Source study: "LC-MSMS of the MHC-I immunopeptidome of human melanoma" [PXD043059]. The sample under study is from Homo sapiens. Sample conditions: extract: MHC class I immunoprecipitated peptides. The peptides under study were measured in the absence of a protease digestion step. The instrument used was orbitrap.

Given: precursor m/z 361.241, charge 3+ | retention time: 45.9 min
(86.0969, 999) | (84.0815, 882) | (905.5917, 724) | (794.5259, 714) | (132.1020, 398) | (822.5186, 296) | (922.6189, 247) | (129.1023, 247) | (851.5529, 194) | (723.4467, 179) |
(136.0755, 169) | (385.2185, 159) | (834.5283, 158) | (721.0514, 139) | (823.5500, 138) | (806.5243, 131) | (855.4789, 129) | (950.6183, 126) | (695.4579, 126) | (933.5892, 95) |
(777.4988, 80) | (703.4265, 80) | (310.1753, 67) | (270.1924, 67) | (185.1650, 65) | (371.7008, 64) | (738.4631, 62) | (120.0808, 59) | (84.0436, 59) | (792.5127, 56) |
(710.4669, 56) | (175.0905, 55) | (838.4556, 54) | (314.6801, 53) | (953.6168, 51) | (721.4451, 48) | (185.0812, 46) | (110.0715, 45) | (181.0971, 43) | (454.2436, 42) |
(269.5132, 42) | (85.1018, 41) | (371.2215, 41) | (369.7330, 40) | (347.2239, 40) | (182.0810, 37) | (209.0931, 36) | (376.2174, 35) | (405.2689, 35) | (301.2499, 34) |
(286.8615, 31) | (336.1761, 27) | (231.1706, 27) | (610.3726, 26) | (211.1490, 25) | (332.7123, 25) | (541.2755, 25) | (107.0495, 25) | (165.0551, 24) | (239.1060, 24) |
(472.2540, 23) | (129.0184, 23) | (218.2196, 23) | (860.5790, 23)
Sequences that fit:
#1 KPREKVLVI 99%
Mods: none | Chemical formula: C50H92N14O12 | Theoretical neutral mass: 1080.7019 Da | Matched intensity: 44% | Backbone bonds with an ion: 4 of 8 | Organism: Homo sapiens | Measured neutral mass: 1080.701 Da
Annotation:
E-H2O immonium 84.0436
K-NH3 immonium 84.0815
L/I immonium 86.0969
y(1) 132.1020
y(2) 231.1706
b(6)^2+ 369.7330
int. PREKV 610.3726
a(6) 710.4669
b(6) 738.4631
a(7) 823.5500
b(7)-NH3 834.5283
b(7) 851.5529
a(8) 922.6189
b(8)-NH3 933.5892
b(8) 950.6183
y(8) 953.6168